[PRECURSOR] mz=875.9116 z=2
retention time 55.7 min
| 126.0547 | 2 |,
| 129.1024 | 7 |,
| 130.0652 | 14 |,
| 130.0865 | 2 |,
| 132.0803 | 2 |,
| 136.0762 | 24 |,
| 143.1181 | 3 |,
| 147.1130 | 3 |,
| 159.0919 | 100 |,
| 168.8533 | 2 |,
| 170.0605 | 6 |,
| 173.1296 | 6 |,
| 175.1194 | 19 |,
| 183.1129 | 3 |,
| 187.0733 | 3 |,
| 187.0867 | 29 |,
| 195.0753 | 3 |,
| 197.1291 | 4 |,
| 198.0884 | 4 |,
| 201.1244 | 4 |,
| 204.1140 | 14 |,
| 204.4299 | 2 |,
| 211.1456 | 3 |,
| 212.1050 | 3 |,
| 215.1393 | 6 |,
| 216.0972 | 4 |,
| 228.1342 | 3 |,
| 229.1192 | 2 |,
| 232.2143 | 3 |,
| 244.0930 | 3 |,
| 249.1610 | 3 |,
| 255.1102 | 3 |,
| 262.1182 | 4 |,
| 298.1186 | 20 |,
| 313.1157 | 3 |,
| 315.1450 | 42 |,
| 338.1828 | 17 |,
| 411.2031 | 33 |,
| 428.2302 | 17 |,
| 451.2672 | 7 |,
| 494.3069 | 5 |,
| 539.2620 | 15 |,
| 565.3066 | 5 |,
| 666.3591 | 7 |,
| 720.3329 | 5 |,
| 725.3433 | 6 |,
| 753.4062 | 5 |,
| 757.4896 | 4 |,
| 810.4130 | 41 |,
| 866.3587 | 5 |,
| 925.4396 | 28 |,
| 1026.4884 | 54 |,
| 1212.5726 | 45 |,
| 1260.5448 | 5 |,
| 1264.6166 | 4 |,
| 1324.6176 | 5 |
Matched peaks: {"159.0919": "imm W", "1026.4884": "y9", "1212.5726": "y10", "315.1450": "int WQ", "810.4130": "y7", "411.2031": "b3", "925.4396": "y8", "136.0762": "imm Y", "175.1194": "y1", "338.1828": "y2", "428.2302": "int LWQ", "539.2620": "b4", "666.3591": "y5", "451.2672": "y3", "725.3433": "b5", "565.3066": "y4", "198.0884": "int TN-H2O", "216.0972": "int TN", "197.1291": "a2", "228.1342": "int NL"}
Likeliest peptide: (-17.03)-QLWQWTDGSTNLYR, confident
Modifications: cyclisation to pyroglutamate on the N-terminus; Theoretical neutral mass: 1749.8111 Da; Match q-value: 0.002; Species: Mus musculus

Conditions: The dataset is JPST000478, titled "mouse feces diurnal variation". The sample analysed here came from Mus musculus. Sample conditions: material: feces. Digested with trypsin. Spectrometer: Q Exactive.